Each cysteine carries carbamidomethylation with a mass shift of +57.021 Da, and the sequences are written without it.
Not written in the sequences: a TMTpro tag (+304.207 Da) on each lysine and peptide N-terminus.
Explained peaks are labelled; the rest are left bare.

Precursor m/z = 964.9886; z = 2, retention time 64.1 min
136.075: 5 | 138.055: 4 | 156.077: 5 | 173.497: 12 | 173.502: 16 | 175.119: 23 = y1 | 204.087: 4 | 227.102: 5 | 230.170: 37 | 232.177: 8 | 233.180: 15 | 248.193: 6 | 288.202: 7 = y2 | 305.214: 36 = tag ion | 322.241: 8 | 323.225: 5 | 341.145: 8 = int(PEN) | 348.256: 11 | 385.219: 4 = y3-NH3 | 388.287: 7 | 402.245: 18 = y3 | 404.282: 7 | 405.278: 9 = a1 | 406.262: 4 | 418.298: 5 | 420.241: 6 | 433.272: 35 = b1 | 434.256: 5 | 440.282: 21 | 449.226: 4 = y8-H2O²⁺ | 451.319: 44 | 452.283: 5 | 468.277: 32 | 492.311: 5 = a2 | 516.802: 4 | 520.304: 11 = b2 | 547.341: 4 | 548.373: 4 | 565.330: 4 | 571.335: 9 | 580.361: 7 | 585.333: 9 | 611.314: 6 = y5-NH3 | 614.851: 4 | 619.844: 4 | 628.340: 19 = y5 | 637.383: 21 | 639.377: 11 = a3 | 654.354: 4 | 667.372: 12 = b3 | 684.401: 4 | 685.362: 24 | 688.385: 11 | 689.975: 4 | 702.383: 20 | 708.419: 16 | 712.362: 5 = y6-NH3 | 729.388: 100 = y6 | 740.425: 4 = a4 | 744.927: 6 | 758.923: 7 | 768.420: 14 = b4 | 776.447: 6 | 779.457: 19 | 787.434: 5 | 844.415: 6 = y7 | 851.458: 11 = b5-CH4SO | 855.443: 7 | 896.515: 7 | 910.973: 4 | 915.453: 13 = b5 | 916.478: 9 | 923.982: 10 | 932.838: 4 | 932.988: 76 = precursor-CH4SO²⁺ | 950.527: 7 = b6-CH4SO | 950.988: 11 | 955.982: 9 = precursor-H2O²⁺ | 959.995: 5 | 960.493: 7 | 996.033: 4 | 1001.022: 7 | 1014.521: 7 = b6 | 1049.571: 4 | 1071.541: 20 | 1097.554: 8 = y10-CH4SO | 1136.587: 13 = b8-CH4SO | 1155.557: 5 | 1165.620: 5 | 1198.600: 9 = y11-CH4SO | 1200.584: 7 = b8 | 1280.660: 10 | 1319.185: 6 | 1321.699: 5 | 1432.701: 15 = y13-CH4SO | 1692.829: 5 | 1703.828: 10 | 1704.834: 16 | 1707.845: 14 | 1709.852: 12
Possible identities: {"QSFTM[+15.9949]VADTPENLR": "confident"}
Modified residues: oxidation on M5
Molecular formula: C76[13C]7H134N20[15N]2O28S
Calculated mass: 1927.9634 Da
Intensity explained: 44%
Bonds covered: 12 of 13
Protein: LIM and SH3 domain protein 1 (Lasp1, Q99MZ8)
Position in protein: 60-73
Taxon: Rattus norvegicus
Precursor neutral mass: 1927.963 Da

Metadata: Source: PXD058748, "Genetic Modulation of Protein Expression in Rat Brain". Source species: Rattus norvegicus. The sample: material: whole brain. Proteins were proteolysed with trypsin. Mass spectrometer Orbitrap Fusion, fragmentation HCD.